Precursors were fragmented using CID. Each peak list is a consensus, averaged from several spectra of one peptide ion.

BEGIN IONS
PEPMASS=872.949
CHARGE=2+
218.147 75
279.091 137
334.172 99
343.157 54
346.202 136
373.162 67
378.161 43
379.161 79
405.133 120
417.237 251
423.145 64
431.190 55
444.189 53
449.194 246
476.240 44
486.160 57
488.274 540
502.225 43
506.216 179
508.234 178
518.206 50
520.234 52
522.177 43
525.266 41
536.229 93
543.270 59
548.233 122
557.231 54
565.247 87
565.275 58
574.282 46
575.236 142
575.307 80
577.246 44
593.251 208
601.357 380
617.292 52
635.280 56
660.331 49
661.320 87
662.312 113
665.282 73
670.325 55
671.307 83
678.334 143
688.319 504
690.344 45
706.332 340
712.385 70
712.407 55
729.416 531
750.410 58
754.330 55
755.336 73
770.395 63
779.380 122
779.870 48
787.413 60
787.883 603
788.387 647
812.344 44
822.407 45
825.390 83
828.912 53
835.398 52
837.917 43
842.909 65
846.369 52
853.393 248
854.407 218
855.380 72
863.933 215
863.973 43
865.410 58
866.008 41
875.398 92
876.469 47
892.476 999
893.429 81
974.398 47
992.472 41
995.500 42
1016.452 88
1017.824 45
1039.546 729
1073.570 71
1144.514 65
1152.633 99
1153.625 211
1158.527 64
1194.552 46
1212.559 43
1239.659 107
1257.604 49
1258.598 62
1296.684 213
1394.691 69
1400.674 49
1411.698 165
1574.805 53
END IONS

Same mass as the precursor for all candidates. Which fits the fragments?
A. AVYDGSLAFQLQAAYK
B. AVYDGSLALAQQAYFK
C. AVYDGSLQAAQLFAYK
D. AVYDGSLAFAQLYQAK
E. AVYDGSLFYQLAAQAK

Option E. Matches (b and y ions) = 12 for A, 12 for B, 12 for C, 16 for D and 22 for E.

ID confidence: 0.99
Assignments:
m/z 218.147: y2
m/z 279.091: internal YD
m/z 334.172: b3
m/z 346.202: y3
m/z 373.162: internal DGSL
m/z 378.161: internal VYD
m/z 417.237: y4
m/z 423.145: internal YDGS
m/z 431.190: b4-H2O
m/z 449.194: b4
m/z 476.240: internal YQLA
m/z 488.274: y5
m/z 506.216: b5
m/z 565.247: a6
m/z 575.236: b6-H2O
m/z 593.251: b6
m/z 601.357: y6
m/z 678.334: a7
m/z 688.319: b7-H2O
m/z 706.332: b7
m/z 712.385: y7-NH3
m/z 729.416: y7
m/z 779.380: y14-NH3++
m/z 779.870: y14-NH3++ isotope
m/z 787.883: y14++
m/z 788.387: y14++ isotope
m/z 828.912: y15-NH3++
m/z 835.398: b8-H2O
m/z 853.393: b8
m/z 854.407: b8 isotope
m/z 863.933: p-H2O++
m/z 892.476: y8
m/z 1016.452: b9
m/z 1039.546: y9
m/z 1144.514: b10
m/z 1152.633: y10
m/z 1239.659: y11
m/z 1257.604: b11
m/z 1258.598: b11 isotope
m/z 1296.684: y12
m/z 1394.691: y13-NH3
m/z 1411.698: y13